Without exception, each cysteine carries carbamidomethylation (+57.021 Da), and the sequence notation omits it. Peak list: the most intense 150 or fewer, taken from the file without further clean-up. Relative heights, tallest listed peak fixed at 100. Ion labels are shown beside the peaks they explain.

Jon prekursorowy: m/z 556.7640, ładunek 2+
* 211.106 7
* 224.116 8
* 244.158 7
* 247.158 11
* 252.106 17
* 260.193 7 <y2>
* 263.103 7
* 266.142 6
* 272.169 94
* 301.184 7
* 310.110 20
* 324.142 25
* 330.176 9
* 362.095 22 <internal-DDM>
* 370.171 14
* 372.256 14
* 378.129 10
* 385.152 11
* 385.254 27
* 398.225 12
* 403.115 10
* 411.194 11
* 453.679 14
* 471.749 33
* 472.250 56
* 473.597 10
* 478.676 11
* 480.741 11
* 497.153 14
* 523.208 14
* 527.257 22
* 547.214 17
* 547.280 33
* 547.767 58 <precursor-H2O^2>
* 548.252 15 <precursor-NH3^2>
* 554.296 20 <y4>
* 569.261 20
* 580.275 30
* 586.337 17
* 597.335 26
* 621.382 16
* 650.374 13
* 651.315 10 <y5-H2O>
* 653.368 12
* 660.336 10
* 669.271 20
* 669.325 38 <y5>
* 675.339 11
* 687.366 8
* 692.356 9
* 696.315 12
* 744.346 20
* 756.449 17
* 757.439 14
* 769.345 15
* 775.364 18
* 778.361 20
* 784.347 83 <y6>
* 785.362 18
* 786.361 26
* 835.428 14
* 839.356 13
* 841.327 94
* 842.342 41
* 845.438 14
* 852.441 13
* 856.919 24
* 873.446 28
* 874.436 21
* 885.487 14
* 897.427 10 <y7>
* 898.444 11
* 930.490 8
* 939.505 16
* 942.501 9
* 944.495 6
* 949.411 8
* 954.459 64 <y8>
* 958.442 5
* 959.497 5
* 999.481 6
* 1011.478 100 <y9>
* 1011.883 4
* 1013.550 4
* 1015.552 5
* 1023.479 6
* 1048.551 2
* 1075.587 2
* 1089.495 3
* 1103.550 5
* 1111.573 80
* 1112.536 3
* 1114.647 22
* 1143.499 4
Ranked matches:
1. TGGIDDMYLK (confidence 99%)
Calculated mass: 1111.5220 Da
Mass error: -7.6 ppm
Share of listed intensity explained: 23%
Cleavages seen: 7 of 9
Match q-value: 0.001
Observed mass: 1111.513 Da
Specificity: one end was not made by the enzyme
Order taken from the database: M7-Y8, L9-K10

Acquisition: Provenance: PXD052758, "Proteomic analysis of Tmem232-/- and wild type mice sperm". Organism: Mus musculus. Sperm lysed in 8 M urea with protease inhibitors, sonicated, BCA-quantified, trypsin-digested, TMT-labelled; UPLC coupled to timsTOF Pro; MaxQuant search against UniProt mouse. Sample conditions: material: sperm from caudal epididymis; time: 8 weeks old; multiplexed genotypes: Tmem232 knockout and wild type. Digest: trypsin. MS used: timsTOF Pro. The peak lists were processed by MaxQuant, which moves fragments of known charge to their 1+ m/z.